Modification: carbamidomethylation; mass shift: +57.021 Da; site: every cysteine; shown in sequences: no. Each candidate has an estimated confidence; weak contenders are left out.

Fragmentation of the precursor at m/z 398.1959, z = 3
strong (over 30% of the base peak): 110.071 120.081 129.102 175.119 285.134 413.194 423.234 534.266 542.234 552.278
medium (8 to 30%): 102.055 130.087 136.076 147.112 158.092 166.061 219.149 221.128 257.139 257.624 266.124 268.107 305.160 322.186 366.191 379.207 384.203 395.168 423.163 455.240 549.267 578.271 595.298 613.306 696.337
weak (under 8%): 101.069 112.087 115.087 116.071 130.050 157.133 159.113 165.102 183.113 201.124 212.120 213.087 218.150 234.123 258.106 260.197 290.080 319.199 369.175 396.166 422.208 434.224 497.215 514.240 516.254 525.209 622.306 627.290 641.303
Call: FHQEVETFR
Confidence: 99%
Competing matches: n/a
Modifications: none
Elemental formula: C54H77N15O16
Error: -1.2 ppm
Explained intensity: 66%
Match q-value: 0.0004
From protein: Islet cell autoantigen 1 (Ica1, P97411)
Protein positions: 136-144
Assigned peaks: 175.119 = y1+, 322.186 = y2+, 423.234 = y3+, 212.120 = y3++, 552.278 = y4+, 285.134 = b2+, 413.194 = b3+, 542.234 = b4+, 641.303 = b5+, 158.092 = y1-NH3+, 305.160 = y2-NH3+, 534.266 = y4-H2O+, 396.166 = b3-NH3+, 525.209 = b4-NH3+, 257.139 = a2+, 514.240 = a4+, 613.306 = a5+, 258.106 = internal QE, 266.124 = internal HQ, 395.168 = internal HQE, 101.069 = Q immonium, 102.055 = E immonium, 110.071 = H immonium, 112.087 = R-NH3 immonium, 120.081 = F immonium

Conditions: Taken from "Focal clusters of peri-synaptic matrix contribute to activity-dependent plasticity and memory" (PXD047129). Taxonomy: Mus musculus. The study asks whether activity-dependent remodelling of peri-synaptic extracellular matrix carrying CS56 chondroitin sulfate glycoepitopes contributes to synaptic plasticity and memory in mice. CS56 co-immunoprecipitation from synaptosomal and light membrane fractions was analysed by in-gel digestion and LC-MS/MS to identify CS56-carrying or CS56-binding synaptic proteins. The proteins had been digested by trypsin. Mass spectrometer used: Q Exactive HF.